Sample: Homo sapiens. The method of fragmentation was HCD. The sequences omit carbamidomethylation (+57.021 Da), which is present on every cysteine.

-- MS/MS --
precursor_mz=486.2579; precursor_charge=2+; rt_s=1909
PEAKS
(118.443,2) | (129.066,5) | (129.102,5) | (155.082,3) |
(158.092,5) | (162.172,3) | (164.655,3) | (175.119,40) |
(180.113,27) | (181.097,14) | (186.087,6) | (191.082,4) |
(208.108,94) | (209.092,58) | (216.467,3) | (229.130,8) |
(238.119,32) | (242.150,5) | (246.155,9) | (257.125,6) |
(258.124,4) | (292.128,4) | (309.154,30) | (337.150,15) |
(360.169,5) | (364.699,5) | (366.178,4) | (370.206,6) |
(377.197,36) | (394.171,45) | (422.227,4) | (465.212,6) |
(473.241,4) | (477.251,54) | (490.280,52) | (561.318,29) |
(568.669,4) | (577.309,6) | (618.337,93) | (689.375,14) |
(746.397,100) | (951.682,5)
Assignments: y1 at 175.119; y2 at 246.155; y3 at 377.197; y4 at 490.280; y5 at 561.318; y6 at 618.337; y7 at 689.375; y8 at 746.397; y9++ at 422.227; y1-NH3 at 158.092; y2-NH3 at 229.130; y3-NH3 at 360.169; b2-H2O at 208.108; b2-NH3 at 209.092; b4-NH3 at 337.150; b5-NH3 at 394.171; b6-NH3 at 465.212; b7-H2O at 577.309; precursor-H2O++ at 477.251; internal GA at 129.066; internal PG at 155.082; internal GAG at 186.087; internal GAI at 242.150; internal GAGA at 257.125
Peptide matches:
* QPGAGAIMAR, 99%
Modifications: none
Molecular formula: C40H70N14O12S
Backbone bonds with an ion: 9 of 9
Taxon: Homo sapiens
Observed mass: 970.501 Da
Stretches of unproven order: none